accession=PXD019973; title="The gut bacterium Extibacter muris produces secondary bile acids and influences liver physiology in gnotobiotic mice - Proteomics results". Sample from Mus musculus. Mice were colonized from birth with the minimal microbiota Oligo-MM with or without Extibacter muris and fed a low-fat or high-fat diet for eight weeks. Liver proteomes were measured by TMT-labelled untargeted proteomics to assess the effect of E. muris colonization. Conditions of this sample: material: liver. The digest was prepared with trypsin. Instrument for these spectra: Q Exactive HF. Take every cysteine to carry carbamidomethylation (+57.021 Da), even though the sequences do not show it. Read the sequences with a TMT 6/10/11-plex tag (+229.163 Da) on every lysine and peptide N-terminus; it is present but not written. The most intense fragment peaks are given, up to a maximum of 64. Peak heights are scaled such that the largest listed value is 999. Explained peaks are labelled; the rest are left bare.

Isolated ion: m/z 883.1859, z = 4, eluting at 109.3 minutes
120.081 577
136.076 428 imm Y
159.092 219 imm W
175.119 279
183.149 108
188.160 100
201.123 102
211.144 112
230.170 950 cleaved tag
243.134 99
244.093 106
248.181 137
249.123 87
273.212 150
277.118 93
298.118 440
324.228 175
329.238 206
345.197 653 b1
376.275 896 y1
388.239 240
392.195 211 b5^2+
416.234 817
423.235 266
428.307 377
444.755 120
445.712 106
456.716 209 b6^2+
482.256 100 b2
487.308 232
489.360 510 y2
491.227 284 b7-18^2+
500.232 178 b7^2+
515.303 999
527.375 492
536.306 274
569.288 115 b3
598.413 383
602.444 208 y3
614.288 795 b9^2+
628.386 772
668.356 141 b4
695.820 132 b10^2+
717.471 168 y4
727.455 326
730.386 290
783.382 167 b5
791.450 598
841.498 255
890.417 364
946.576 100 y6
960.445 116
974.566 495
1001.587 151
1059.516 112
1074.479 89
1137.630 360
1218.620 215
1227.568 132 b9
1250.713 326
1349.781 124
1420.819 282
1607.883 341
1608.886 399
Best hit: DHSVDESLDYMATWNMSMLQTQDIIK
Posterior probability: 0.99
Molecular formula: C147[13C]8H243N35[15N]2O50S3
Calculated monoisotopic mass: 3528.6981 Da
Precursor error: +4.6 ppm
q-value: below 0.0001
Source protein: Delta(3,5)-Delta(2,4)-dienoyl-CoA isomerase, mitochondrial (Ech1, O35459)
Neutral mass: 3528.714 Da
Apparently also in the isolation window: DAVIYPILVEFTR [z=2] - y1 (175.119) | b2 (416.234) | y3 (423.235) | b3 (515.303) | b4 (628.386) | b5 (791.450) | y8 (974.566) | b7 (1001.587) | y9 (1137.630) | y10 (1250.713) | y11 (1349.781) | y12 (1420.819)